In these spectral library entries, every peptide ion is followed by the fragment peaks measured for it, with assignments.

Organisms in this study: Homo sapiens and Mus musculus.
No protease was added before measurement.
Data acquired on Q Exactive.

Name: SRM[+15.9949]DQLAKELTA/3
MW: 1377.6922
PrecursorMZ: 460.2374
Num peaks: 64
101.071 162 imm(Q)
102.055 100 imm(E)
111.117 188
120.081 155
129.102 739
149.045 149
167.055 516
173.092 236 y2-H2O
185.128 118
191.102 275 y2
200.138 134
215.139 102
225.043 476
226.043 143
239.096 549
240.095 299
262.118 413
296.104 185
299.061 213
300.062 515
309.120 162 b5-NH3 2+
317.632 127 b5 2+
329.181 175 AKE internal
351.665 189
360.177 207
370.120 133
370.880 263
388.891 211
422.909 105
441.829 883
442.203 274 b4-CH4SO
442.264 230 LAKE internal
443.160 128
448.559 135
454.266 101
472.278 151 KELT internal
497.260 193
506.201 505 b4
523.231 219
528.792 166
543.319 149 y5-H2O
561.324 161 y5
562.806 131
570.261 188 b5-CH4SO
585.334 192
594.803 322 b10 2+
614.351 126 y6-H2O
632.357 306 y6
633.375 128
634.262 999 b5
719.343 242 a6
726.391 198
745.435 125 y7
747.341 230 b6
754.380 262 b7-CH4SO
771.405 147
818.373 411 b7
820.373 132
835.402 290
888.620 149
1011.526 449
1057.504 503 b9-H2O
1075.519 685 b9
1293.747 133
Confidence: 0.99

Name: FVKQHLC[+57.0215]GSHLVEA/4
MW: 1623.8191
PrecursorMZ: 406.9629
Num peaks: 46
102.055 65 imm(E)
110.072 192 imm(H)
120.081 195 imm(F)
129.102 65
130.050 12
155.081 25
185.166 13
201.087 100 y2-H2O
219.149 156 a2
247.144 34 b2
251.150 14 HL internal
265.076 11
297.058 27
320.681 12 b5 2+
383.532 11
414.156 15
425.315 10
469.587 12 b12 3+
485.748 10 b8 2+
508.759 11
510.266 13
527.240 13
529.267 25 b9 2+
555.233 16
566.281 13
645.325 16 b11-H2O 2+
753.434 14 b6
811.394 13
920.451 95
930.433 46
948.446 147
1033.532 40
1039.507 49 b9-H2O
1047.516 24
1057.510 37 b9
1061.532 42
1132.587 47
1148.570 136
1158.559 25
1160.586 41
1166.589 999 a10
1176.570 211 b10-H2O
1194.578 992 b10
1279.682 208
1307.669 178 b11
1378.737 61
Confidence: 0.99

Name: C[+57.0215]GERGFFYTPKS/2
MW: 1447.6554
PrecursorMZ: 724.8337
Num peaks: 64
120.080 74 imm(F)
129.102 665
133.043 19 a1
136.075 199 imm(Y)
171.112 20
181.097 11
199.107 33
216.134 16 y2-H2O
217.117 18 y2-NH3
218.058 12 b2
226.154 948
234.144 154 y2
244.128 11
244.165 27
265.117 11
283.176 12
286.139 13
313.186 85 y3-H2O
314.174 14 y3-NH3
327.201 50 TPK internal
331.196 533 y3
347.101 18 b3
388.218 14
432.244 73 y4
486.173 15 b4-NH3
503.201 47 b4
532.237 11
577.302 11
679.295 47 a6
690.263 26 b6-NH3
694.318 11
706.822 13
707.293 92 b6
716.327 16
826.363 164 a7
837.331 19 b7-NH3
838.346 15
854.359 321 b7
871.378 13
972.402 14
989.425 289 a8
1000.394 13 b8-NH3
1001.417 18
1017.421 328 b8
1030.446 13
1046.443 81
1056.426 13
1072.456 56
1074.448 425
1090.474 620 a9
1100.452 380 b9-H2O
1118.469 814 b9
1169.515 81
1197.511 28 b10-H2O
1204.605 11
1215.534 21
1232.547 15
1307.603 15
1325.603 73 b11-H2O
1343.633 25
1361.622 56
1404.629 101
1430.647 311
1448.657 999 prec
Confidence: 0.99